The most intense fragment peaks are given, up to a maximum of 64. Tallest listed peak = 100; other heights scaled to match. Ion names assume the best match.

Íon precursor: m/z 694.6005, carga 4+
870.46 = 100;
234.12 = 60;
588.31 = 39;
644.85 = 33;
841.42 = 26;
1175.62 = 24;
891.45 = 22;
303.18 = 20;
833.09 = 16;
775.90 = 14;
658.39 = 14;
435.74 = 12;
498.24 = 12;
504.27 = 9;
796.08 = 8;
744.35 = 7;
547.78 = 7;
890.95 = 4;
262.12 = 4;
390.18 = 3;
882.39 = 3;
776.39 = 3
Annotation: y2 +QR at 303.18, y5 +LLE at 658.39, y7 +PD at 870.46, y7^2+ at 435.74, y8^2+ +H at 504.27, y10 +PA at 1175.62, y10^2+ at 588.31, y11^2+ +L at 644.85, y13^2+ +FD at 775.90, y14^2+ +M at 841.42, y15^2+ +V at 890.95, y20^3+ at 796.08, b2 +NF at 262.12, b3 +Q at 390.18, b7 at 882.39, b8^2+ +L at 498.24, b9^2+ +V at 547.78, b12^2+ +MFD at 744.35, a2 at 234.12
Potential peptides:
  NFQFAHHLVMFDLPAHPDLLEQR (99%)
PTMs: none
Formula: C128H187N35O33S
Precursor error: -0.8 ppm
Matched intensity: 91%
Backbone bonds with an ion: 12 of 22
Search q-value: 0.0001
Observed mass: 2774.373 Da

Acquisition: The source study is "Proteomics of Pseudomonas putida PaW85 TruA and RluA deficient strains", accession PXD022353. Organism: Pseudomonas putida KT2440. The protease used was trypsin. Acquired on LTQ Orbitrap XL.